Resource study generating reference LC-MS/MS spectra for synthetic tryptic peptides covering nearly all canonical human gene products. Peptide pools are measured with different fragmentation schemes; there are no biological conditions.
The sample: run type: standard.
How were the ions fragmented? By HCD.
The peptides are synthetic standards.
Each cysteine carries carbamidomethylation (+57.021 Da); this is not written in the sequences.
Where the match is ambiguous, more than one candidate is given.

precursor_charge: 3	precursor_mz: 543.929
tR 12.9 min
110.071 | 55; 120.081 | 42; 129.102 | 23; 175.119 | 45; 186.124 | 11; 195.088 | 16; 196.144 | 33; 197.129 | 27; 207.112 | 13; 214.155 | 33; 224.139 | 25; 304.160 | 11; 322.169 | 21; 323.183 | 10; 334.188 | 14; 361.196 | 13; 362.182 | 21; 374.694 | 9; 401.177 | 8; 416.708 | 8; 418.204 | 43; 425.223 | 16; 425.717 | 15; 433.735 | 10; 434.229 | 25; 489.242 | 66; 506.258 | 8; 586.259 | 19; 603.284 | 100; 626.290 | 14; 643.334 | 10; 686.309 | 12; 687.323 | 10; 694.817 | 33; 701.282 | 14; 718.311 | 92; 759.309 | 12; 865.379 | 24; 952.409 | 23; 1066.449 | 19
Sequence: QLHGKNSFDNANER
ID confidence: very strong
Mods: none; Elemental formula: C67H104N24O24; Share of listed intensity explained: 76%; Observed mass: 1628.765 Da
Ions assigned:
110.071 | 55 "immonium H"; 120.081 | 42 "immonium F"; 129.102 | 23 "?"; 175.119 | 45 "y1"; 186.124 | 11 "internal GK"; 195.088 | 16 "internal HG"; 196.144 | 33 "?"; 197.129 | 27 "?"; 207.112 | 13 "?"; 214.155 | 33 "a2"; 224.139 | 25 "b2-H2O"; 304.160 | 11 "y2"; 322.169 | 21 "?"; 323.183 | 10 "internal HGK"; 334.188 | 14 "?"; 361.196 | 13 "b3-H2O"; 362.182 | 21 "b3-NH3"; 374.694 | 9 "b7-NH3 2+"; 401.177 | 8 "y3-NH3"; 416.708 | 8 "?"; 418.204 | 43 "y3"; 425.223 | 16 "?"; 425.717 | 15 "?"; 433.735 | 10 "?"; 434.229 | 25 "?"; 489.242 | 66 "y4"; 506.258 | 8 "?"; 586.259 | 19 "y5-NH3"; 603.284 | 100 "y5"; 626.290 | 14 "y11 2+"; 643.334 | 10 "?"; 686.309 | 12 "y12-NH3 2+"; 687.323 | 10 "?"; 694.817 | 33 "y12 2+"; 701.282 | 14 "y6-NH3"; 718.311 | 92 "y6"; 759.309 | 12 "?"; 865.379 | 24 "y7"; 952.409 | 23 "y8"; 1066.449 | 19 "y9"